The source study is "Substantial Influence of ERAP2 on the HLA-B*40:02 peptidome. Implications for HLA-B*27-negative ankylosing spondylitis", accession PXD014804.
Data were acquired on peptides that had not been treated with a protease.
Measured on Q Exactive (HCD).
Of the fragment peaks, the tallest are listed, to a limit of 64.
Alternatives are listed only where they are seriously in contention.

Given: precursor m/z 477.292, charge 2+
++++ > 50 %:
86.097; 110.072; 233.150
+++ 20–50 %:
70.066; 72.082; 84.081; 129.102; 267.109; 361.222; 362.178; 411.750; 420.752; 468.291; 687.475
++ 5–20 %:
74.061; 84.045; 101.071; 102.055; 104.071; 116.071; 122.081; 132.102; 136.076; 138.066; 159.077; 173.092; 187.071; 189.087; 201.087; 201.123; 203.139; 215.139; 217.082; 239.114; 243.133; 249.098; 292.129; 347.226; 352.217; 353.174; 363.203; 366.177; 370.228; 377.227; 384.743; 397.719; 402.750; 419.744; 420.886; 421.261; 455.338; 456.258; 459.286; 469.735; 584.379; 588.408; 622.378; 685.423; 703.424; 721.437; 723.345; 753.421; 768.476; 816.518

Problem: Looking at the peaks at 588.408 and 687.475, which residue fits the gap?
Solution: The gap comes to 99.067. The residue that fits is valine (V), residue mass 99.068.

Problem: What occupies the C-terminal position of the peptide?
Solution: L/I = leucine or isoleucine.

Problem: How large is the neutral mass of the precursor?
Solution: The neutral mass is 952.569 Da, from (m/z − 1.00728) × 2.

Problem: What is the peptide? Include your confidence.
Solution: HEVKKVTL (99%)

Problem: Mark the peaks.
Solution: 110.072 [imm(H)], 86.097 [imm(L/I)], 233.150 [y(2)], 267.109 [b(2)], 411.750 [b(7) 2+], 72.082 [imm(V)], 84.081 [imm(K-NH3)], 687.475 [y(6)], 468.291 [precursor-H2O 2+], 361.222 [b(6) 2+], 132.102 [y(1)], 721.437 [b(6)], 816.518 [y(7)], 703.424 [b(6)-H2O], 84.045 [imm(E-H2O)], 102.055 [imm(E)], 239.114 [a(2)], 74.061 [imm(T)], 201.123 [internal-VT], 249.098 [b(2)-H2O], 352.217 [b(6)-H2O 2+], 366.177 [b(3)], 588.408 [y(5)], 215.139 [y(2)-H2O]

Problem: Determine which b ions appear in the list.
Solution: b2, b3, b6 and b7.

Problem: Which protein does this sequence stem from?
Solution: Apoptotic chromatin condensation inducer in the nucleus (ACIN1, Q9UKV3), residues 966 to 973.

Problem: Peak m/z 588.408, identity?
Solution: m/z 588.408 is due to y(5), that is, the last 5 residues (KKVTL), charge 1+.

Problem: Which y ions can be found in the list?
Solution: y1, y2, y5, y6 and y7.